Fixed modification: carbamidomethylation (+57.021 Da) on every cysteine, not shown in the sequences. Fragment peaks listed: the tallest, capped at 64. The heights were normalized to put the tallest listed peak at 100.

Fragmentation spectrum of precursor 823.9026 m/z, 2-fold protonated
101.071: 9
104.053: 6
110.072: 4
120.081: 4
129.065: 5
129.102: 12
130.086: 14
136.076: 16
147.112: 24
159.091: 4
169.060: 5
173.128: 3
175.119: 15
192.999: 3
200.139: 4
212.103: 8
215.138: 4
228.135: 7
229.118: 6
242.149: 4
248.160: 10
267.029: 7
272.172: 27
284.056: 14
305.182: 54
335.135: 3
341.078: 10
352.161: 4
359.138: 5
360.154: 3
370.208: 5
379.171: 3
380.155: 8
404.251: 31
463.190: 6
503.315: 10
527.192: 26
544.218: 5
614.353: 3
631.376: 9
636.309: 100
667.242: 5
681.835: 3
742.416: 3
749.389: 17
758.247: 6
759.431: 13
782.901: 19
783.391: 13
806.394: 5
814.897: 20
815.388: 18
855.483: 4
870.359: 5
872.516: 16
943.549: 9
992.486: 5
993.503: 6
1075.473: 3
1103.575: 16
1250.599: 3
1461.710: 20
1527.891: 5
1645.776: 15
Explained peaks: 147.112 [y1 +K]; 248.160 [y2 +T]; 305.182 [y3 +G]; 404.251 [y4 +V]; 503.315 [y5 +V]; 631.376 [y6 +Q]; 759.431 [y7 +Q]; 872.516 [y8 +L]; 943.549 [y9 +A]; 1103.575 [y10 +C]; 1250.599 [y11 +M(ox)]; 1461.710 [y13 +PN]; 544.218 [b5]; 129.102 [y1-18]; 130.086 [y1-17]; 614.353 [y6-17]; 742.416 [y7-17]; 855.483 [y8-17]; 169.060 [b2-17]; 379.171 [b4-18]; 380.155 [b4-17]; 527.192 [b5-17]; 758.247 [b7-17]; 870.359 [b8-18]; 101.071 [a1]; 814.897 [prec-18^2+]; 815.388 [prec-17^2+]; 200.139 [int. QV-28]; 212.103 [int. PN]; 228.135 [int. QV]; 242.149 [int. LQ]; 359.138 [int. PNM(ox)]; 370.208 [int. LQQ]; 104.053 [imm M]
Possible sequences:
1. QGPNM(ox)CALQQVVGTK	very strong
Modifications: oxidation on M5 | Formula: C67H115N21O23S2 | Calculated monoisotopic mass: 1645.7916 Da | Precursor error: -0.6 ppm | Bonds covered: 12 of 14 | Protein: Periostin (postnb, A0A0R4IS83) | Position in protein: 39-53 | Observed mass: 1645.791 Da | Residues the ladder does not order: Q1-G2, P3-N4

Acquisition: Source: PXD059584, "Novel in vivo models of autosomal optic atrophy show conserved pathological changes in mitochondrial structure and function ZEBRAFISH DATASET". The biological source of the sample is Danio rerio. 25 larval heads lysed in LYSE buffer with beads and sonication; iST kit (PreOmics) digestion; C18 nano-LC (Ultimate 3000 RSLCnano) on Q Exactive, HCD; MaxQuant label-free quantification. Recorded for this sample: material: larval heads. Peptides were generated by digestion with trypsin. Mass spectrometer used: Q Exactive. The peak lists were processed by MaxQuant, which moves fragments of known charge to their 1+ m/z.